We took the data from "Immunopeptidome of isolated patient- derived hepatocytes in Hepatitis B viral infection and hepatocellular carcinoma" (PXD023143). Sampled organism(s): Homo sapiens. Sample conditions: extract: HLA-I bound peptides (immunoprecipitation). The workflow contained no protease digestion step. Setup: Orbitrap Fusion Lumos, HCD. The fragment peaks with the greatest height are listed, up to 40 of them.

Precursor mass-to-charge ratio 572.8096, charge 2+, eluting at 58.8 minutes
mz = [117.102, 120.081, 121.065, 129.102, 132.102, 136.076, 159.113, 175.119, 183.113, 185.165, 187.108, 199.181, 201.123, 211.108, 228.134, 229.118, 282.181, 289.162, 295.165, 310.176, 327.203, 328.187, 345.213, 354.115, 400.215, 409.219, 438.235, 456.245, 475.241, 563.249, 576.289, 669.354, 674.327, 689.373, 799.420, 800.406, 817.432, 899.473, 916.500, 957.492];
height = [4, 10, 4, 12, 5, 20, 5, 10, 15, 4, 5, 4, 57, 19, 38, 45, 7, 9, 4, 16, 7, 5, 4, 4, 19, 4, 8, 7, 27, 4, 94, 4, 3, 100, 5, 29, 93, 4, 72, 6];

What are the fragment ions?
175.12 (y1 +R) | 289.16 (y2 +N) | 475.24 (y3 +W) | 576.29 (y4 +T) | 689.37 (y5 +I) | 817.43 (y6 +Q) | 409.22 (y6^2+) | 916.50 (y7 +V) | 229.12 (b2 +EV) | 328.19 (b3 +V) | 456.25 (b4 +Q) | 799.42 (y6-H2O) | 800.41 (y6-NH3) | 400.22 (y6-H2O^2+) | 899.47 (y7-NH3) | 211.11 (b2-H2O) | 310.18 (b3-H2O) | 438.24 (b4-H2O) | 201.12 (a2) | 228.13 (internal VQ) | 327.20 (internal VVQ)

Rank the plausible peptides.
EVVQITWNR 0.99